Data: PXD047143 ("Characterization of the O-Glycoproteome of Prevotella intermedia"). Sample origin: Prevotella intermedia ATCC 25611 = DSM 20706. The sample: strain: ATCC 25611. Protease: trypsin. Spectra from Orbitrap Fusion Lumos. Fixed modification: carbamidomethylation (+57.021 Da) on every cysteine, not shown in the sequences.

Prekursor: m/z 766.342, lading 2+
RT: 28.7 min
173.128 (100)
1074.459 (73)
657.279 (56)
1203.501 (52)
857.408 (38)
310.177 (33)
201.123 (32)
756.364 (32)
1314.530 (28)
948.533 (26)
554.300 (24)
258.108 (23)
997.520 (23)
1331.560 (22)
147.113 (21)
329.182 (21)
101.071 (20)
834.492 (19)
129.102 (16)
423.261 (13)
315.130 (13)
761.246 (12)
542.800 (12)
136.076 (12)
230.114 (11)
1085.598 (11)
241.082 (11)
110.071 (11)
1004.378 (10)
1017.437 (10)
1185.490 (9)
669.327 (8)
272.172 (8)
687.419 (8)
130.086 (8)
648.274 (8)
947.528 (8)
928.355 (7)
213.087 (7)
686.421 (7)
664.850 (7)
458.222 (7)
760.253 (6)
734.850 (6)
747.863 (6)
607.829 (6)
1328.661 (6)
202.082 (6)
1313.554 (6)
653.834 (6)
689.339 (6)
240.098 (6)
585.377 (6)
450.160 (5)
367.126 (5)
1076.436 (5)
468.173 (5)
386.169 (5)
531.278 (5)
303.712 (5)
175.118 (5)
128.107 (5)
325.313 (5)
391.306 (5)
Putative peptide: TVQEGCTSDMLYK - firm, 99%
Modified residues: only the fixed ones
Order not shown by the fragments: T1-V2
Annotation:
| m/z | ion |
|---|---|
| 173.128 | a2 |
| 1074.459 | y9 |
| 1203.501 | y10 |
| 857.408 | y7 |
| 310.177 | y2 |
| 201.123 | b2 |
| 756.364 | y6 |
| 1314.530 | y11-NH3 |
| 554.300 | y4 |
| 258.108 | internal QE |
| 1331.560 | y11 |
| 147.113 | y1 |
| 329.182 | b3 |
| 101.071 | Q immonium |
| 129.102 | y1-H2O |
| 423.261 | y3 |
| 315.130 | internal QEG |
| 136.076 | Y immonium |
| 230.114 | internal QE-CO |
| 1017.437 | y8 |
| 1185.490 | y10-H2O |
| 669.327 | y5 |
| 130.086 | y1-NH3 |
| 458.222 | b4 |
| 1313.554 | y11-H2O |
| 240.098 | internal QE-H2O |